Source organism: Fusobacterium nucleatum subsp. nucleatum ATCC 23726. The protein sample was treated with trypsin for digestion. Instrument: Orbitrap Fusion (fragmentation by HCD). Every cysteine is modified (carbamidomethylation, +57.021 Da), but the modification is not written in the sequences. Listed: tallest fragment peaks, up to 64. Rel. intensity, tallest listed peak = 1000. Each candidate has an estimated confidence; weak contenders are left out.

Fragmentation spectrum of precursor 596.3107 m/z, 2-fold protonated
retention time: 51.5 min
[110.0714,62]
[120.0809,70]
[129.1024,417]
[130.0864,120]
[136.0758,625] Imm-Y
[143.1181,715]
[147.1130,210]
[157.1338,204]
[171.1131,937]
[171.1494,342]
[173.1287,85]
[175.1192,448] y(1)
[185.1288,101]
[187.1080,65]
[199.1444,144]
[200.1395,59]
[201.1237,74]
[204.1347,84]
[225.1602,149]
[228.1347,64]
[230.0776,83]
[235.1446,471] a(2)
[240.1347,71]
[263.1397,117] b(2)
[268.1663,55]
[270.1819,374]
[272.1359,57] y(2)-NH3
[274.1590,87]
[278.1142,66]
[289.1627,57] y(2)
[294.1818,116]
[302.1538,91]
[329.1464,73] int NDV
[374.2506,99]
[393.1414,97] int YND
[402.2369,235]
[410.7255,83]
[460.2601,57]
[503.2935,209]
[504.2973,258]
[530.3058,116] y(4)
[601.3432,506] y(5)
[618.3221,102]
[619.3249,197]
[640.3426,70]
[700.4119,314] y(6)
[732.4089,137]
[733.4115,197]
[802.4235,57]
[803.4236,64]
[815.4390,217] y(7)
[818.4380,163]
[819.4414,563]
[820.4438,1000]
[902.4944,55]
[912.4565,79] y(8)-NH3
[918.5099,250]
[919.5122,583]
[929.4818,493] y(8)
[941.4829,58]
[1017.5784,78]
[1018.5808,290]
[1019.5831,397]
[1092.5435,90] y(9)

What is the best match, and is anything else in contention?
1) VYNDVAQLNR (prob. 99%)

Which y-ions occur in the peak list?
y1, y2, y4, y5, y6, y7, y8 and y9.

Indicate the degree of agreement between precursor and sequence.
We calculate m/z 596.3095, so the error is +2.1 ppm.

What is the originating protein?
DUF2207 domain-containing protein (HMPREF0397_0905, D5RCH0), residues 131 to 140.